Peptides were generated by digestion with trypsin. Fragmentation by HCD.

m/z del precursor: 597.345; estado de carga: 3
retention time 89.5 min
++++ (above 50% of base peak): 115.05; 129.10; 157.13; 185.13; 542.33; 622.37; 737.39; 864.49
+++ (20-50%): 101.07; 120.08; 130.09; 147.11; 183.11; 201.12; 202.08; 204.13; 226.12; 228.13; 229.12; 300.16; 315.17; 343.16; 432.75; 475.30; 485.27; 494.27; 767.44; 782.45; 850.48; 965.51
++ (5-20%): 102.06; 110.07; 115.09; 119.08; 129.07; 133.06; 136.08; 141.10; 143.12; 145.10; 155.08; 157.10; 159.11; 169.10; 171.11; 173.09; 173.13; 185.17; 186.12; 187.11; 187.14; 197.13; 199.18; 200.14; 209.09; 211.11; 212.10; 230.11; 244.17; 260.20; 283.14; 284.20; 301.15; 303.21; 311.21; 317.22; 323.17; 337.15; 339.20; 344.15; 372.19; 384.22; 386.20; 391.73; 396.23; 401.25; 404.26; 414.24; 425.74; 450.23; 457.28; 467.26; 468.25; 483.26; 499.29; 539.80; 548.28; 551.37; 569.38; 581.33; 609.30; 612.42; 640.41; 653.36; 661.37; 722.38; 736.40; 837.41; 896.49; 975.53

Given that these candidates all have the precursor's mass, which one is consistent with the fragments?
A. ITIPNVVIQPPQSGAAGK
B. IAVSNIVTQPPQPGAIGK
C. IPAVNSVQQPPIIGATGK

B fits best.

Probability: 99%
Assignments: a(2) = 157.13; b(2) = 185.13; y(6) = 542.33; y(1)-H2O = 129.10; y(9) = 864.49; int(PGA) = 226.12; y(9)(2+) = 432.75; y(1) = 147.11; b(5) = 485.27; y(1)-NH3 = 130.09; Imm-Q = 101.07; y(2) = 204.13; int(SNI) = 315.17; y(8) = 767.44; int(QPG) = 283.14; int(QPP) = 323.17; int(PGAI) = 339.20; int(VSNI) = 414.24; y(8)(2+) = 384.22; y(2)-NH3 = 187.11; int(PPQPGA) = 548.28; y(3) = 317.22; y(2)-H2O = 186.12; y(7)-NH3 = 653.36; int(PGAIG) = 396.23; b(5)-NH3 = 468.25; b(5)-H2O = 467.26; a(5) = 457.28; b(6)-NH3 = 581.33; y(3)(2+) = 159.11; int(VSN) = 301.15; b(3) = 284.20; y(10)-NH3 = 975.53; int(AVSN) = 372.19